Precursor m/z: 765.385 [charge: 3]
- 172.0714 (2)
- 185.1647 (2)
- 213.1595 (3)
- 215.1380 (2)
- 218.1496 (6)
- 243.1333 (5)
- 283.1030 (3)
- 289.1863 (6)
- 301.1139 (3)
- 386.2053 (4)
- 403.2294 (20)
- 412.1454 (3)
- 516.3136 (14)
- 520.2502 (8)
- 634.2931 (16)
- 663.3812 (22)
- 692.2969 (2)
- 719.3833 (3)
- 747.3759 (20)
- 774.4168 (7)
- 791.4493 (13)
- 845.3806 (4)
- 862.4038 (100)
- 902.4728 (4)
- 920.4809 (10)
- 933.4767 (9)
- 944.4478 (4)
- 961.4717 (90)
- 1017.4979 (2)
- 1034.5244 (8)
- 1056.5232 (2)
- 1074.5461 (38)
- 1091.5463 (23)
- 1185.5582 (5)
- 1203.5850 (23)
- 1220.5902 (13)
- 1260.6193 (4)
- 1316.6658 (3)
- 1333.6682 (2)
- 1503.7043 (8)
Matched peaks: nothing assigned
Peptide call: unidentified

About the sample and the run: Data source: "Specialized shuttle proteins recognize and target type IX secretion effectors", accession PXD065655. Taxonomy: Flavobacterium johnsoniae. Sample details: strain: CJ1827 (streptomycin-resistant derivative of ATCC 17061); material: cell lysate; medium: Casitone Yeast Extract (CYE); extract: anti-GFP co-immunoprecipitation after DSSO cross-linking. Digestion: trypsin. Recorded on Q Exactive Plus. These are deconvoluted peaks, so an ion of higher charge, the precursor included, can appear at its 1+ m/z.